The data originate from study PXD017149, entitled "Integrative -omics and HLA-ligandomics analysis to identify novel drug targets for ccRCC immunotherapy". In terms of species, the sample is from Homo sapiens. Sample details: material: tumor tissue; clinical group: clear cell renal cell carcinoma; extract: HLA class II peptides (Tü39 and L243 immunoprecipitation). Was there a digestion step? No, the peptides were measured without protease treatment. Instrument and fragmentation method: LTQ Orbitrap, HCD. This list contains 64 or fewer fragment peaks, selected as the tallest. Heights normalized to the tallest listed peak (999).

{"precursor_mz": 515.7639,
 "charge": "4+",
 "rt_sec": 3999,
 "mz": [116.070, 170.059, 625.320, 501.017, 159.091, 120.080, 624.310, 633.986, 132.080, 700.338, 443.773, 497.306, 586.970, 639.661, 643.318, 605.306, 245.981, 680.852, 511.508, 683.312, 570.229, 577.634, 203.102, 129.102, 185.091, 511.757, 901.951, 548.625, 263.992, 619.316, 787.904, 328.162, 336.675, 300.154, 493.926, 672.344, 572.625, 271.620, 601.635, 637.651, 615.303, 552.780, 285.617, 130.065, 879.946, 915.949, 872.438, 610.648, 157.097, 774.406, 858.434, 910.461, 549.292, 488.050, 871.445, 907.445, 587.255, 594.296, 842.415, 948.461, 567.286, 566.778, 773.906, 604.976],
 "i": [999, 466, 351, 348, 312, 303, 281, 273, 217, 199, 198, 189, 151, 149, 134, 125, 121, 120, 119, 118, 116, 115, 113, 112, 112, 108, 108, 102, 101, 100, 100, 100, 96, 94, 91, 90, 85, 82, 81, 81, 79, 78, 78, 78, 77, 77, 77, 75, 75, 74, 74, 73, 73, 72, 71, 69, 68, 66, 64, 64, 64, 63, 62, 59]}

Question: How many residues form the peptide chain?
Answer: Its length is 16 residues.

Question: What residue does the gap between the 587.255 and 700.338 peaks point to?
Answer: Gap: 113.083 | Match: leucine or isoleucine (L/I) | Residue mass: 113.084

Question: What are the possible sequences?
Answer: WDRELISERWKNFPSP
Match confidence: very strong

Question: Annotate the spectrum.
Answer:
y1 +P: 116.070
y2 +S: 203.102
y3 +P: 300.154
y10(2+): 624.310
y11(2+) +I: 680.852
y15(3+): 625.320
b4: 587.255
b5 +L: 700.338
y2-H2O: 185.091
y10-H2O(2+): 615.303
y14-NH3(2+): 871.445
b4-NH3: 570.229
b4-NH3(2+): 285.617
b5-NH3: 683.312
b13-NH3(2+): 872.438
a5: 672.344
precursor-NH3(4+): 511.508
imm. F: 120.080
imm. W: 159.091
precursor-NH3(4+) isotope: 511.757

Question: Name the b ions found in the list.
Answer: b4 and b5.

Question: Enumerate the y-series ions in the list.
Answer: y1, y2, y3, y10, y11 and y15.